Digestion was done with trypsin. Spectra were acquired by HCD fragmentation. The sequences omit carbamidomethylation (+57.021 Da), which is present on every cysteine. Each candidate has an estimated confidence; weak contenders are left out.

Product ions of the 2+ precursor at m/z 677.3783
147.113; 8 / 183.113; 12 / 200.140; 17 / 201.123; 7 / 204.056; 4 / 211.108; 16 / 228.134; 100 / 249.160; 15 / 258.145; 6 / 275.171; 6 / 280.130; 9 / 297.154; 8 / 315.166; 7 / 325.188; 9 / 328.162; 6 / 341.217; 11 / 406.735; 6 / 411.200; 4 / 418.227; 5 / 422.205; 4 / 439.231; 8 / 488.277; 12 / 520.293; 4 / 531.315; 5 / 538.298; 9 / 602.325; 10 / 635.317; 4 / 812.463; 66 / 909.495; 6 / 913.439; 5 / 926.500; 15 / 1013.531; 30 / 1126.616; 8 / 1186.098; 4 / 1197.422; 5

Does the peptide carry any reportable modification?
No, there is none to report.

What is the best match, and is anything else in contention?
1. LNISNPLNNVQK (0.99)

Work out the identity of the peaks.
147.113 (y1), 183.113 (internal-IS-H2O), 200.140 (a2), 201.123 (internal-IS), 211.108 (b2-NH3), 228.134 (b2), 258.145 (y2-NH3), 275.171 (y2), 297.154 (internal-NIS-H2O), 315.166 (internal-NIS), 325.188 (internal-NPL), 328.162 (internal-NNV), 341.217 (b3), 406.735 (y7++), 439.231 (internal-NPLN), 488.277 (y4), 538.298 (internal-PLNNV), 602.325 (y5), 812.463 (y7), 926.500 (y8), 1013.531 (y9), 1126.616 (y10)

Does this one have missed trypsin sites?
Zero missed sites.

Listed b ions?
b2 and b3.

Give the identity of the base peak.
What appears at m/z 228.134 is b2, namely the first 2 residues (LN), charge 1+.

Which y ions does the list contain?
y1, y2, y4, y5, y7, y8, y9 and y10.